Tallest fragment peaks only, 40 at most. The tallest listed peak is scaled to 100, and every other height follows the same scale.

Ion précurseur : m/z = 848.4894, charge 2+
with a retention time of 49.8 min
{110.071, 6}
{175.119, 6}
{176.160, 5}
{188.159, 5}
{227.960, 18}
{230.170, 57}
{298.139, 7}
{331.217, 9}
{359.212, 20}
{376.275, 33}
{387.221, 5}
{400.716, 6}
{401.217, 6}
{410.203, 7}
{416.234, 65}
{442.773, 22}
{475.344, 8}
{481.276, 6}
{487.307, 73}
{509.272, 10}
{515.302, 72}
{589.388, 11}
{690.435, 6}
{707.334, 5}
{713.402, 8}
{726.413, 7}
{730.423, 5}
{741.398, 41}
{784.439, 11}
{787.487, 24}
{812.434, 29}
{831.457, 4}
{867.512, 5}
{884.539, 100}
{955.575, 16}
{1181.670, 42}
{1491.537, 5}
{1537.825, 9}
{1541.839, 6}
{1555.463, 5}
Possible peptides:
1. (tmt)-EGVPEAPPTNVK(tmt): near certain, 99%
PTMs: a TMT 6/10/11-plex tag on the N-terminus and a TMT 6/10/11-plex tag on K12
Calculated mass: 1694.9609 Da
Bonds covered: 10 of 11
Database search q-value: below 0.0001
Stretches of unproven order: P4-E5
Fragment assignments: 230.170 = tag ion, 298.139 = int PEA, 331.217 = a1, 359.212 = b1, 376.275 = y1, 410.203 = int PPTN, 416.234 = b2, 442.773 = y6++, 475.344 = y2, 487.307 = a3, 509.272 = int PPTNV, 515.302 = b3, 589.388 = y3, 690.435 = y4, 713.402 = a5, 741.398 = b5, 784.439 = a6, 787.487 = y5, 812.434 = b6, 867.512 = y6-NH3, 884.539 = y6, 955.575 = y7, 1181.670 = y9

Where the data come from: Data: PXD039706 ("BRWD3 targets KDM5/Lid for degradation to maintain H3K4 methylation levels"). The sample was obtained from Drosophila melanogaster. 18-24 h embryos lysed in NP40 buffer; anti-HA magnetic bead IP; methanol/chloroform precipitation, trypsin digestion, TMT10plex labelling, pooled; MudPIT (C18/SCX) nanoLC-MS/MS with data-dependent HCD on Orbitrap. Recorded for this sample: material: embryos; time: 18-24 h after egg laying; extract: anti-HA immunoprecipitation; mixed conditions: BRWD3-HA IP and Oregon-R control IP, 3 replicates each. Digestion: trypsin. Precursors were fragmented using HCD; instrument: Orbitrap Fusion.